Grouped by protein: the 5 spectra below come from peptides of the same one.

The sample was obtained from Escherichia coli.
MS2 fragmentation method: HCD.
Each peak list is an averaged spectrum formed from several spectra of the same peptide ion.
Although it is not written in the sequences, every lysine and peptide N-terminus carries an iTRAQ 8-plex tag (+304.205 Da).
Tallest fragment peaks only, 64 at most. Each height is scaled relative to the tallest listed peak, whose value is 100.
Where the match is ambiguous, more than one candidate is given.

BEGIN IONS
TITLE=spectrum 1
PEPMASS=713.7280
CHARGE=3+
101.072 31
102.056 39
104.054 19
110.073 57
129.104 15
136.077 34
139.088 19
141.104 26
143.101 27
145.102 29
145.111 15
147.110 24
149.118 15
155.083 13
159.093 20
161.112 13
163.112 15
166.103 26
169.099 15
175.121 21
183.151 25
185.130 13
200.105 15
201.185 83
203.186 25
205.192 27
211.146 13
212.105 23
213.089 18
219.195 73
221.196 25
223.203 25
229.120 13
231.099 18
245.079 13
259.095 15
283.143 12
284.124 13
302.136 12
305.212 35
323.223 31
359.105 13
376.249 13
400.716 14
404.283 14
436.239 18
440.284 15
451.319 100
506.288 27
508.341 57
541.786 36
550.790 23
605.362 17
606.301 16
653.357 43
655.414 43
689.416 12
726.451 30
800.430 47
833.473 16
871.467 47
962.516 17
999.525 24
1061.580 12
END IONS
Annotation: 451.319 [y1]; 508.341 [y2]; 655.414 [y3]; 726.451 [y4]; 506.288 [b2]; 653.357 [b3]; 800.430 [b4]; 871.467 [b5]; 999.525 [b6]; 284.124 [internal TEA-H2O]; 302.136 [internal TEA]; 101.072 [imm Q]; 102.056 [imm E]; 305.212 [intact tag]
Peptide call: SNFFAQTEALAFGK
Match confidence: 99%

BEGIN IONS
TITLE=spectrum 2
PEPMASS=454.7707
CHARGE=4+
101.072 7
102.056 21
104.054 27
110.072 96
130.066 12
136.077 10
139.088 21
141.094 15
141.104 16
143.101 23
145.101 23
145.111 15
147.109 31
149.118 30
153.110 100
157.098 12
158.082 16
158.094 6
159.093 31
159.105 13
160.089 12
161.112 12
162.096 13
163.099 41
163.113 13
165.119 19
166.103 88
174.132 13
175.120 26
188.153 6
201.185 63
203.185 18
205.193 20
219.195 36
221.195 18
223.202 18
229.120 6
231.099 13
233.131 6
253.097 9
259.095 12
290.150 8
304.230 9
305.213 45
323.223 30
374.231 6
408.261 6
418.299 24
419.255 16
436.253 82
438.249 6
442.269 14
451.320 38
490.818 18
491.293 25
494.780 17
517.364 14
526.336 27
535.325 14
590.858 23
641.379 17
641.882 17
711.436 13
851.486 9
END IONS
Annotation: 451.320 [y1]; 711.436 [y3]; 490.818 [y5^2]; 526.336 [y6^2]; 590.858 [y7^2]; 641.379 [y8^2]; 436.253 [b1]; 535.325 [b2]; 408.261 [a1]; 102.056 [imm E]; 104.054 [imm M]; 136.077 [imm Y]; 305.213 [intact tag]; 641.882 [y8^2 M+1]
Peptide call: MVTEALRPYK
Match confidence: 99%

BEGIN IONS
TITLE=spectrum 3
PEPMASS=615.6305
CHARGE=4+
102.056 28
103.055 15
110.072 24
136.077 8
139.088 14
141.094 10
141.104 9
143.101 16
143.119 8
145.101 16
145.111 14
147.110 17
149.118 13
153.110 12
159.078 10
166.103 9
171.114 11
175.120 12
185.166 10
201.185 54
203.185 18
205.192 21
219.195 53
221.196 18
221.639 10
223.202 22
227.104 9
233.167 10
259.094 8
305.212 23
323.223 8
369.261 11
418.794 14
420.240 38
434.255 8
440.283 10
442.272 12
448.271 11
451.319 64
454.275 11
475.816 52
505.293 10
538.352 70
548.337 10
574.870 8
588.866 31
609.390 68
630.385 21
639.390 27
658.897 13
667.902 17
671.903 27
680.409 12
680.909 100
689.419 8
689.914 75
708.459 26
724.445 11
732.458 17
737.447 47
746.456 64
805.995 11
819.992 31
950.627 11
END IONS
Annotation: 451.319 [y1]; 538.352 [y2]; 609.390 [y3]; 708.459 [y4]; 369.261 [b1^2]; 418.794 [b2^2]; 950.627 [b3]; 475.816 [b3^2]; 588.866 [b5^2]; 639.390 [b6^2]; 689.914 [b7^2]; 746.456 [b8^2]; 819.992 [b9^2]; 630.385 [b6-H2O^2]; 680.909 [b7-H2O^2]; 737.447 [b8-H2O^2]; 143.119 [internal VA-CO]; 159.078 [internal AS]; 171.114 [internal VA]; 227.104 [internal PE]; 102.056 [imm E]; 305.212 [intact tag]
Peptide call: KVNPETTLFLVASK
Match confidence: 99%

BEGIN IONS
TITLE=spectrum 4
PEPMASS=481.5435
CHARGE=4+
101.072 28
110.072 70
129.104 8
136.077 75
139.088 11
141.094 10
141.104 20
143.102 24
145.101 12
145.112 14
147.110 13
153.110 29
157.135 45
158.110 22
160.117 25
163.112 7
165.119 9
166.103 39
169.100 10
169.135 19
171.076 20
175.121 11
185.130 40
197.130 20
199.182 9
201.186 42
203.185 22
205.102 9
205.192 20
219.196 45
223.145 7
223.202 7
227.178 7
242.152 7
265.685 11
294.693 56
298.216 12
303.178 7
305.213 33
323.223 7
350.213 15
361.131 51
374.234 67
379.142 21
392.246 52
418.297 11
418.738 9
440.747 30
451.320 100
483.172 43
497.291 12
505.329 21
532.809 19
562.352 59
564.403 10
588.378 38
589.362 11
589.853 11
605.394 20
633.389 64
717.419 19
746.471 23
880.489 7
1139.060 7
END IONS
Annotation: 451.320 [y1]; 588.378 [y2]; 294.693 [y2^2]; 717.419 [y3]; 880.489 [y4]; 440.747 [y4^2]; 497.291 [y5^2]; 532.809 [y6^2]; 392.246 [b1]; 505.329 [b2]; 562.352 [b3]; 633.389 [b4]; 746.471 [b5]; 350.213 [y3-H2O^2]; 605.394 [a4]; 157.135 [internal AL-CO]; 185.130 [internal AL]; 199.182 [internal LI-CO]; 227.178 [internal LI]; 242.152 [internal LGA]; 298.216 [internal ALI]; 110.072 [imm H]; 136.077 [imm Y]; 305.213 [intact tag]
Peptide call: SLGALIALYEHK
Match confidence: 99%

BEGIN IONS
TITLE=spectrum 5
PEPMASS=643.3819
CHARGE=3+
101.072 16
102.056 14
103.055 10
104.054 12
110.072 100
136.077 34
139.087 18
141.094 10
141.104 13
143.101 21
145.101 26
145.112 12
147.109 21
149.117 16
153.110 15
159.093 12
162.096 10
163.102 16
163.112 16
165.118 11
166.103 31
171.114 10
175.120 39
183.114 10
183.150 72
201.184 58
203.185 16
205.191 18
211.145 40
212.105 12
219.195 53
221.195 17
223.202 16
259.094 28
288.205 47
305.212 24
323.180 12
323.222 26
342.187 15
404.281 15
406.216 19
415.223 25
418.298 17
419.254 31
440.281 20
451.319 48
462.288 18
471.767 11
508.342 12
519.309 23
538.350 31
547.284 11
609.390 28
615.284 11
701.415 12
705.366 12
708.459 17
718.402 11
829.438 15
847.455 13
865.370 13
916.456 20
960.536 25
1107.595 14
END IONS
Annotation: 451.319 [y1]; 538.350 [y2]; 609.390 [y3]; 708.459 [y4]; 419.254 [b1]; 847.455 [b5]; 960.536 [b6]; 1107.595 [b7]; 829.438 [b5-H2O]; 102.056 [imm E]; 305.212 [intact tag]
Peptide call: NPETTLFLVASK
Match confidence: 99%

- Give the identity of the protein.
  Glucose-6-phosphate isomerase (pgi, P0A6T1).

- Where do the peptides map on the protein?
  MVTEALRPYK (164-173), KVNPETTLFLVASK (195-208), NPETTLFLVASK (197-208), SNFFAQTEALAFGK (422-435), SLGALIALYEHK (481-492).

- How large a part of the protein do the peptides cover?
  50 of its 549 residues (9%).